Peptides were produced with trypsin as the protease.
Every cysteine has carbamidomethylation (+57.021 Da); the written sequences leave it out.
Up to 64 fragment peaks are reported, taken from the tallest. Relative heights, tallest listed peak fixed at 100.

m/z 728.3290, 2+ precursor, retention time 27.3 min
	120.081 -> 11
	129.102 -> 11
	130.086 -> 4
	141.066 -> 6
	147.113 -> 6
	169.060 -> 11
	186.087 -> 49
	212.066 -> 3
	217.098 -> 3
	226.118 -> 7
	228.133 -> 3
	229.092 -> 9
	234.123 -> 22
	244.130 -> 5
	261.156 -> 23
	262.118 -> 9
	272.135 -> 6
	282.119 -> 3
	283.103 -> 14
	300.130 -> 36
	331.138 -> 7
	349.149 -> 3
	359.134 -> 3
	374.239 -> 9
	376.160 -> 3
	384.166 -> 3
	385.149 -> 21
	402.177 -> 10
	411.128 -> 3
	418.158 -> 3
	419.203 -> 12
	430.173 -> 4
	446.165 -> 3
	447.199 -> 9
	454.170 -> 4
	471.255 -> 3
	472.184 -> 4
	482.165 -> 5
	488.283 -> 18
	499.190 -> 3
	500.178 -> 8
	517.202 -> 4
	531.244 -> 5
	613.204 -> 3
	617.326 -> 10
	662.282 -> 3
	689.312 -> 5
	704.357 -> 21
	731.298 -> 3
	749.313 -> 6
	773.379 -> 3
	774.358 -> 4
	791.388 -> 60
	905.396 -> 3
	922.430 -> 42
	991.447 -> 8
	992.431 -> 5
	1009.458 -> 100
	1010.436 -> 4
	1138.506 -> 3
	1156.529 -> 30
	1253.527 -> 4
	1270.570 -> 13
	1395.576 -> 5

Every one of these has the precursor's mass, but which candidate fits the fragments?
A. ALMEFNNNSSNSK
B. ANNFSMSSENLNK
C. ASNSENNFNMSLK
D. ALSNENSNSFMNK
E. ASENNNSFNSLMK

Answer: B, ANNFSMSSENLNK. Matched b and y ions by option: 1 for A, 14 for B, 1 for C, 2 for D and 1 for E.

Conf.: high
Explained peaks:
F immonium	120.081
y1-H2O	129.102
y1-NH3	130.086
y1	147.113
b2-NH3	169.060
b2	186.087
int(NL)	228.133
int(NN)	229.092
int(NF-CO)	234.123
y2-NH3	244.130
y2	261.156
int(NF)	262.118
a3	272.135
b3-H2O	282.119
b3-NH3	283.103
b3	300.130
int(NFS-H2O)	331.138
int(NFS)	349.149
y3	374.239
int(NNF)	376.160
int(SSEN)	418.158
a4	419.203
b4-NH3	430.173
b4	447.199
y4-NH3	471.255
y4	488.283
b5-NH3	517.202
y5	617.326
y6	704.357
y7-H2O	773.379
y7-NH3	774.358
y7	791.388
y8-NH3	905.396
y8	922.430
y9-H2O	991.447
y9-NH3	992.431
y9	1009.458
y10	1156.529
y11	1270.570